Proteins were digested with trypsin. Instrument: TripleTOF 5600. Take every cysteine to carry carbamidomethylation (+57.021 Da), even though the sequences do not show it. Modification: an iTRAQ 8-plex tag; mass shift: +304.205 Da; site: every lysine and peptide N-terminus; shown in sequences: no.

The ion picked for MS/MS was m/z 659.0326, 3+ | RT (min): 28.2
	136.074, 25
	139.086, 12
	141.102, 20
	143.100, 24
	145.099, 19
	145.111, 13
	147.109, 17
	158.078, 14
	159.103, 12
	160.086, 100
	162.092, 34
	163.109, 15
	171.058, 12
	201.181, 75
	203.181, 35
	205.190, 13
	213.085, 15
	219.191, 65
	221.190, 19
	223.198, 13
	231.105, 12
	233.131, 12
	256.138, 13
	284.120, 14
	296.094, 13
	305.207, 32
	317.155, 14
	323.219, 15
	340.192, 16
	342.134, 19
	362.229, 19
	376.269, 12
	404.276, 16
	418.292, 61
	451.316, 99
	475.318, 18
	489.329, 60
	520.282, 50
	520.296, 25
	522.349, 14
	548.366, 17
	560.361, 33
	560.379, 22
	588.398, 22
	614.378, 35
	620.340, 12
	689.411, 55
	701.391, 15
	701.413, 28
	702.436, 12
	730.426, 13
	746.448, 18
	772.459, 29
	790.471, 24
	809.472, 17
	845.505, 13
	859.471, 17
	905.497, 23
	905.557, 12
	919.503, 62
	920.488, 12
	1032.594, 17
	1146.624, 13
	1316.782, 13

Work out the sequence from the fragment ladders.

Precursor: m/z 659.0326; charge: 3+; neutral mass: 1974.076 Da.

The y series is read from the C-terminus and starts from water plus a proton (19.018):
y1 451.316: +432.298 = K(+304.21)
y2 614.378: +163.062 = Y
y3 701.413: +87.035 = S
What remains between the final y ion and the whole peptide (MH+)? 1273.67 = unidentified residues

Starting from a proton (1.007), the b series reads from the N-terminus:
b1 418.292: +417.285 = L/I with the terminal +304.21
b2 489.329: +71.037 = A
b3 560.379: +71.050 = A
b4 689.411: +129.032 = E
b5 790.471: +101.060 = T
b6 919.503: +129.032 = E
b7 1032.594: +113.091 = L/I
b8 1146.624: +114.030 = N

Between the cleavages of b 1146.624 and y 701.413, by the precursor mass: 128.05 = Q

Sequence matched: IAAETELNQSYK (theoretical mass 1974.088 Da). These steps cannot tell L from I.

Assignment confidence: 99%
What each peak is: Y immonium = 136.074, b1 = 418.292, y1 = 451.316, b2 = 489.329, y6-NH3(2+) = 520.296, b3 = 560.379, y2 = 614.378, b4 = 689.411, y3 = 701.413, b5-H2O = 772.459, b5 = 790.471, b6 = 919.503, b7 = 1032.594, b8 = 1146.624